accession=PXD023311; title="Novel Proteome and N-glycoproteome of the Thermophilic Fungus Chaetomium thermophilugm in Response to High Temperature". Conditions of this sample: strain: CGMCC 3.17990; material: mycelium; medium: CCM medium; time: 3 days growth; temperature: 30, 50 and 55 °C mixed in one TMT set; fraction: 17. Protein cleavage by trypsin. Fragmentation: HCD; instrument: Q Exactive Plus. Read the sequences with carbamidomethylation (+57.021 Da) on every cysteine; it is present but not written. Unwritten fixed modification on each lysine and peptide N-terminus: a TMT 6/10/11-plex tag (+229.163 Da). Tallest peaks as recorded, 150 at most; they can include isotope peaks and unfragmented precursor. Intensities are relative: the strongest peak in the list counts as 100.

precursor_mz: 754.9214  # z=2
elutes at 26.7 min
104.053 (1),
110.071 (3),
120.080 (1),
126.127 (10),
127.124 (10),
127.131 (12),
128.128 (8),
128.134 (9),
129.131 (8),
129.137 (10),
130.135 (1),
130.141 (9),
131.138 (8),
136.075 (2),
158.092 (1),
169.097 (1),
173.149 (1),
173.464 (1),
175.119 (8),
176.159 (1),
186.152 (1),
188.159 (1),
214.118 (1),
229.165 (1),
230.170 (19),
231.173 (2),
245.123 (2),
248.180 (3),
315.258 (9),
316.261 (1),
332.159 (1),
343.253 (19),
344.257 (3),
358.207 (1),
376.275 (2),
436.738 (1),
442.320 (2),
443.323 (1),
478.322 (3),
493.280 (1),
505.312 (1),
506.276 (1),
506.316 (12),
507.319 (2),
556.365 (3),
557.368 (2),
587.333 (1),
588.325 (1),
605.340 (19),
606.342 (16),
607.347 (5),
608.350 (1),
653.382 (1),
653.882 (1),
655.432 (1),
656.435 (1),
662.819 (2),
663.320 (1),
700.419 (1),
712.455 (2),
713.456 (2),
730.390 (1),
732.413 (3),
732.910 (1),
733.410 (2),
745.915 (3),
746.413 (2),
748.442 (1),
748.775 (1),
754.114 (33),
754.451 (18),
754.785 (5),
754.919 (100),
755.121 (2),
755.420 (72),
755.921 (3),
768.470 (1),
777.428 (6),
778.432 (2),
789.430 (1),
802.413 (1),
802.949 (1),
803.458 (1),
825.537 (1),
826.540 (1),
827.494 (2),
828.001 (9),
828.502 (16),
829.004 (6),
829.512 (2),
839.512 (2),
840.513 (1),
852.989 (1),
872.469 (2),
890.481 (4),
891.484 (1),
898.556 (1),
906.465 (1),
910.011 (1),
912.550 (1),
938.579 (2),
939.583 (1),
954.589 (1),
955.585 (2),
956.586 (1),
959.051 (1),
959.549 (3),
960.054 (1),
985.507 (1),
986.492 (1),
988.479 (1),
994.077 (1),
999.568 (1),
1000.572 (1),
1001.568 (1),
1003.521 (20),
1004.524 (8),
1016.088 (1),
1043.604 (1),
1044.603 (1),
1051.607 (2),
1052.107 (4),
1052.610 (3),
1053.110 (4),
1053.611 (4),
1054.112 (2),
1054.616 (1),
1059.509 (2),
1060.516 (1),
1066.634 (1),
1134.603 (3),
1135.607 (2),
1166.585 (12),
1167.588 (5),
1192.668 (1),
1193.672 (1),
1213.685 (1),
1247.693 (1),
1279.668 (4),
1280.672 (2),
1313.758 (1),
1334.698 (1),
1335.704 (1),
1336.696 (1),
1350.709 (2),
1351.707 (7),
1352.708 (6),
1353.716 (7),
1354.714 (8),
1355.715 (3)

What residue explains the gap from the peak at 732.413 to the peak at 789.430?
The step is 57.017; glycine (G) has residue mass 57.021 and matches it.

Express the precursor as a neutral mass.
The m/z less the proton mass (1.00728), all multiplied by 2, is 1507.828 Da.

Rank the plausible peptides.
- LYPEGTLMLSR: confident

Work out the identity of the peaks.
ion	m/z
imm. M	104.05
reporter ion	126.13
reporter ion	127.12
reporter ion	127.13
reporter ion	128.13
reporter ion	128.13
reporter ion	129.13
reporter ion	129.14
reporter ion	130.14
reporter ion	130.14
reporter ion	131.14
imm. Y	136.08
y1-NH3+	158.09
y1+	175.12
whole tag	230.17
whole tag 13C	231.17
y2-NH3+	245.12
a1+	315.26
a1+ 13C	316.26
b1+	343.25
b1+ 13C	344.26
y3-NH3+	358.21
a2+	478.32
y4+	506.28
b2+	506.32
b2+ 13C	507.32
b4+	732.41
b4+ 13C	733.41
precursor-H2O++	745.92
precursor-H2O++ 13C	746.41
precursor++	754.92
precursor++ 13C	755.42
precursor++ 13C2	755.92
y7+	777.43
y7+ 13C	778.43
b5+	789.43
b6-H2O+	872.47
b6+	890.48
b6+ 13C	891.48
y8+	906.47
y9-H2O+	985.51
y9-NH3+	986.49
y9+	1003.52
y9+ 13C	1004.52
b8+	1134.60
b8+ 13C	1135.61
y10+	1166.59
y10+ 13C	1167.59
b9+	1247.69
Likely interfering peptide: IVNVGLELGGKDPAYVR (3+, m/z 753.45): b2+ 442.32, b3+ 556.37, y5+ 605.34, b4+ 655.43, b5+ 712.46, b6+ 825.54